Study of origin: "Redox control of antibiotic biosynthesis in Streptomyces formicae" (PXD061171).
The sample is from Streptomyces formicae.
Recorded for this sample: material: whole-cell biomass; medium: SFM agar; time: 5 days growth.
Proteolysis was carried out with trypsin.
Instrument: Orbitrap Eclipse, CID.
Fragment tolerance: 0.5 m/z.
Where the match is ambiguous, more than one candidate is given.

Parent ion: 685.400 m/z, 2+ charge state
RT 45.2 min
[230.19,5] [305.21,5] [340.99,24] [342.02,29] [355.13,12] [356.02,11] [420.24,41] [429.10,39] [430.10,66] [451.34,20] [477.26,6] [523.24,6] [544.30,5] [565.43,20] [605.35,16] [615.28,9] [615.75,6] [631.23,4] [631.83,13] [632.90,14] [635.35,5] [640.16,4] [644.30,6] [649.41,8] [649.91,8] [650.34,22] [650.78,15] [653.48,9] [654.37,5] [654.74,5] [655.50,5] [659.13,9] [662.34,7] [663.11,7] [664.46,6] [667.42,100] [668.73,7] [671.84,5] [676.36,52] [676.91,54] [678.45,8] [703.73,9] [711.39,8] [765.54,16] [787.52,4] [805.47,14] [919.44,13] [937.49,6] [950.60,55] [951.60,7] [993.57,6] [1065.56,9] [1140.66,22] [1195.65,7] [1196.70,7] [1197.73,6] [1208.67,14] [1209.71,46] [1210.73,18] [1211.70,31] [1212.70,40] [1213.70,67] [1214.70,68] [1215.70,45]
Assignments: y6 at 950.60, p-H2O^2 at 676.36, b1 at 420.24, y1 at 451.34, y2 at 565.43, b3 at 605.35, y4 at 765.54, b5 at 805.47, b6 at 919.44, y3 at 678.45, y6 iso1 at 951.60, a4 at 664.46, b2 at 477.26, b5-H2O at 787.52
Top candidate: (tmtpro)-DGQSLNK(tmtpro)
Assignment confidence: 99%
Could also be: nothing close
Chemical formula: C46[13C]14H102N12[15N]4O19 | Monoisotopic mass: 1368.7858 Da | Backbone bonds with an ion: 6 of 6 | From protein: Circadian input-output histidine kinase CikA (KY5_5876, A0A291QHD3) | Stretches of unproven order: none